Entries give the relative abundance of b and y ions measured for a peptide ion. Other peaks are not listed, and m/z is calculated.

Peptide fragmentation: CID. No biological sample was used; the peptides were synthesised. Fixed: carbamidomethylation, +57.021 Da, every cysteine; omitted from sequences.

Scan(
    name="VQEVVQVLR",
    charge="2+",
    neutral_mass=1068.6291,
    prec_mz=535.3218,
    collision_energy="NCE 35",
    data={895.5247: (10, "b8"), 842.5094: (100, "y7"), 782.4407: (7, "b7"), 713.4669: (75, "y6"), 683.3723: (4, "b6"), 614.3984: (33, "y5"), 555.3137: (7, "b5"), 515.3300: (19, "y4"), 485.7876: (12, "y8^2+"), 456.2453: (16, "b4"), 387.2714: (8, "y3"), 357.1768: (23, "b3"), 288.2030: (12, "y2"), 258.1686: (1, "y4^2+"), 228.1343: (28, "b2"), 175.1190: (6, "y1")}
)

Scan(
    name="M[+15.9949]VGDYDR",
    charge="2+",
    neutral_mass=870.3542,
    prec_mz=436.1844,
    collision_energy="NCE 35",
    data={724.3260: (5, "y6"), 697.2498: (5, "b6"), 625.2576: (100, "y5"), 582.2228: (2, "b5"), 568.2361: (12, "y4"), 453.2092: (11, "y3"), 419.1595: (49, "b4"), 304.1326: (10, "b3"), 290.1459: (8, "y2"), 284.6217: (1, "y4^2+"), 247.1111: (20, "b2"), 175.1190: (8, "y1")}
)

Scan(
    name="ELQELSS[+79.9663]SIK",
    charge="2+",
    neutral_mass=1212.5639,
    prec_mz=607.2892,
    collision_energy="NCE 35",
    data={1084.5286: (2, "y9"), 1067.4657: (4, "b9"), 971.4445: (9, "y8"), 954.3816: (23, "b8"), 867.3495: (3, "b7"), 843.3859: (64, "y7"), 714.3433: (87, "y6"), 700.3512: (10, "b6"), 613.3192: (7, "b5"), 601.2593: (13, "y5"), 542.7679: (9, "y9^2+"), 514.2272: (100, "y4"), 500.2351: (37, "b4"), 486.2259: (69, "y8^2+"), 422.1966: (2, "y7^2+"), 371.1925: (19, "b3"), 357.6753: (5, "y6^2+"), 347.2289: (16, "y3"), 301.1333: (1, "y5^2+"), 260.1969: (7, "y2"), 243.1339: (9, "b2")}
)

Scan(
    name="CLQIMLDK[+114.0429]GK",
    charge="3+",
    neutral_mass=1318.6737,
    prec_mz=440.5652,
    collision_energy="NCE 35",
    data={874.4161: (4, "b7"), 805.4236: (4, "y6"), 759.3892: (6, "b6"), 674.3832: (85, "y5"), 646.3051: (65, "b5"), 587.2914: (2, "b9^2+"), 580.3288: (2, "y9^2+"), 561.2991: (99, "y4"), 558.7806: (5, "b8^2+"), 523.7868: (6, "y8^2+"), 515.2646: (100, "b4"), 459.7575: (3, "y7^2+"), 446.2722: (15, "y3"), 403.2155: (23, "y6^2+"), 402.1806: (29, "b3"), 337.6952: (35, "y5^2+"), 281.1532: (10, "y4^2+"), 274.1220: (5, "b2"), 223.6397: (7, "y3^2+"), 204.1343: (14, "y2"), 147.1128: (2, "y1")}
)

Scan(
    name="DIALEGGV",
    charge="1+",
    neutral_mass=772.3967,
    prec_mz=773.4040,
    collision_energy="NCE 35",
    data={658.3770: (1, "y7"), 656.3250: (100, "b7"), 599.3035: (57, "b6"), 545.2930: (36, "y6"), 542.2820: (93, "b5"), 474.2558: (36, "y5"), 413.2395: (27, "b4"), 361.1718: (17, "y4"), 300.1554: (28, "b3"), 232.1292: (1, "y3"), 229.1183: (5, "b2")}
)

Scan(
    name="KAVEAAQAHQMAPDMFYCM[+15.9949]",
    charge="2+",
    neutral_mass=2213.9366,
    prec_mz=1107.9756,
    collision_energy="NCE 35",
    data={1916.7434: (1, "y16"), 1889.8673: (9, "b17"), 1787.7008: (3, "y15"), 1726.8040: (16, "b16"), 1716.6637: (2, "y14"), 1645.6266: (2, "y13"), 1579.7356: (16, "b15"), 1517.5680: (6, "y12"), 1448.6951: (23, "b14"), 1446.5309: (10, "y11"), 1333.6681: (1, "b13"), 1309.4720: (6, "y10"), 1236.6154: (100, "b12"), 1181.4135: (7, "y9"), 1165.5782: (37, "b11"), 1050.3729: (32, "y8"), 1043.9281: (3, "y18^2+"), 1034.5377: (18, "b10"), 1025.4526: (52, "b18^2+"), 1008.4095: (3, "y17^2+"), 979.3358: (89, "y7"), 958.8754: (2, "y16^2+"), 945.4373: (26, "b17^2+"), 906.4792: (20, "b9"), 882.2831: (1, "y6"), 863.9056: (13, "b16^2+"), 790.3714: (2, "b15^2+"), 769.4203: (11, "b8"), 767.2561: (13, "y5"), 724.8512: (2, "b14^2+"), 698.3832: (6, "b7"), 667.3377: (3, "b13^2+"), 636.2156: (8, "y4"), 570.3246: (4, "b6"), 499.2875: (2, "b5"), 489.1472: (12, "y3"), 428.2504: (1, "b4"), 326.0839: (5, "y2")}
)

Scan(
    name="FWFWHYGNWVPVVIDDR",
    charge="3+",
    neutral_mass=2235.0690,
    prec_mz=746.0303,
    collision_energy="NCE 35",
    data={1423.6371: (13, "b10"), 1324.5687: (3, "b9"), 1098.5942: (6, "y9"), 1031.4860: (1, "b16^2+"), 951.9680: (6, "y15^2+"), 916.4590: (2, "b14^2+"), 912.5149: (2, "y8"), 878.4337: (1, "y14^2+"), 859.9170: (4, "b13^2+"), 813.4465: (95, "y7"), 810.3828: (3, "b12^2+"), 760.8486: (2, "b11^2+"), 716.3937: (4, "y6"), 712.3222: (100, "b10^2+"), 667.3027: (2, "b4"), 662.7880: (10, "b9^2+"), 617.3253: (11, "y5"), 518.2569: (4, "y4"), 456.7611: (2, "y8^2+"), 407.2269: (27, "y7^2+"), 405.1729: (1, "y3"), 334.1550: (2, "b2"), 290.1459: (3, "y2")}
)

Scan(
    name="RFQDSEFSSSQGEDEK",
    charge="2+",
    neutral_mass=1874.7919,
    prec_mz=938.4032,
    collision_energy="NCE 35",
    data={1729.6936: (24, "b15"), 1600.6510: (100, "b14"), 1485.6240: (32, "b13"), 1444.5710: (2, "y13"), 1356.5815: (9, "b12"), 1329.5441: (94, "y12"), 1299.5601: (34, "b11"), 1242.5121: (3, "y11"), 1171.5015: (20, "b10"), 1113.4695: (21, "y10"), 1084.4694: (22, "b9"), 997.4374: (20, "b8"), 966.4011: (22, "y9"), 910.4053: (43, "b7"), 879.3690: (16, "y8"), 865.3505: (6, "b15^2+"), 860.3527: (1, "y15^2+"), 792.3370: (23, "y7"), 763.3369: (31, "b6"), 743.3157: (2, "b13^2+"), 722.7892: (2, "y13^2+"), 705.3050: (7, "y6"), 678.7944: (2, "b12^2+"), 665.2757: (2, "y12^2+"), 650.2836: (2, "b11^2+"), 634.2944: (7, "b5"), 586.2543: (2, "b10^2+"), 577.2464: (21, "y5"), 547.2623: (77, "b4"), 520.2249: (2, "y4"), 499.2223: (2, "b8^2+"), 440.1881: (2, "y8^2+"), 432.2354: (7, "b3"), 391.1823: (8, "y3"), 304.1768: (1, "b2"), 276.1554: (9, "y2")}
)